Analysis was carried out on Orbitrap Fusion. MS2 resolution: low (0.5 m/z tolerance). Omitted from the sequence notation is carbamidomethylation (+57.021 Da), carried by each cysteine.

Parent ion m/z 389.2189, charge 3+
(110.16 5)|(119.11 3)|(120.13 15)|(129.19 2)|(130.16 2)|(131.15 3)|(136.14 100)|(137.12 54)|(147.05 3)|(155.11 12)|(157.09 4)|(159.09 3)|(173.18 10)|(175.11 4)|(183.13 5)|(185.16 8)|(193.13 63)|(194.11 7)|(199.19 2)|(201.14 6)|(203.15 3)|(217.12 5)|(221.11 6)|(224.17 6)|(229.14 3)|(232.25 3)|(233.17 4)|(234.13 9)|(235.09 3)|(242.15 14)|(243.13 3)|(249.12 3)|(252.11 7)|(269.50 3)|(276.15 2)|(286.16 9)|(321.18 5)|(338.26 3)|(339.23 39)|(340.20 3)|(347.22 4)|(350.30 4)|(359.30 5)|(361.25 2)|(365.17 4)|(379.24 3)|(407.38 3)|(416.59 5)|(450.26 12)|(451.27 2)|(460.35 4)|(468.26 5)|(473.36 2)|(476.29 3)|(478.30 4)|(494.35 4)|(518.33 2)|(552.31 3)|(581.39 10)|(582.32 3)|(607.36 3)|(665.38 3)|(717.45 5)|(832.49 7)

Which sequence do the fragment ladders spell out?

The neutral mass of the precursor (m/z 389.2189, 3+) is 1164.635 Da.

For the y series, read from the C-terminus and start from water plus a proton (19.018):
y ion 155.11: +136.09 = an unread stretch
y ion 242.15: +87.04 = S
y ion 339.23: +97.08 = P
y ion 468.26: +129.03 = E
y ion 581.39: +113.13 = L/I
y ion 717.45: +136.06 = an unread stretch
y ion 832.49: +115.04 = D
From: last y ion; to: whole peptide (MH+); difference: 333.15 = tentatively F + W, or M(+15.99) + W, order unknown

The steps fix [gap 333.15]D[gap 136.06]LEPS[gap 136.09], where a mass stands for residues that they leave open. L = Leu or Ile.

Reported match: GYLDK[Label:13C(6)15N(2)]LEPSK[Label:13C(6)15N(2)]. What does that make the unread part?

The gap of 333.15 is GYL, calculated 333.169.
The gap of 136.06 is K[Label:13C(6)15N(2)], calculated 136.109.
The gap of 136.09 is K[Label:13C(6)15N(2)], calculated 136.109.
Total: 1164.636 Da calculated, 1164.635 Da from the precursor.

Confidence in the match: 0.99
Marked peaks: [(136.14, "imm. Y"), (193.13, "a2"), (339.23, "y3"), (242.15, "y2"), (450.26, "y4-H2O"), (155.11, "y1"), (581.39, "y5"), (832.49, "y7"), (221.11, "b2"), (224.17, "y2-H2O"), (321.18, "y3-H2O"), (359.30, "y6 2+"), (717.45, "y6"), (468.26, "y4"), (582.32, "y5 iso1"), (473.36, "y8 2+")]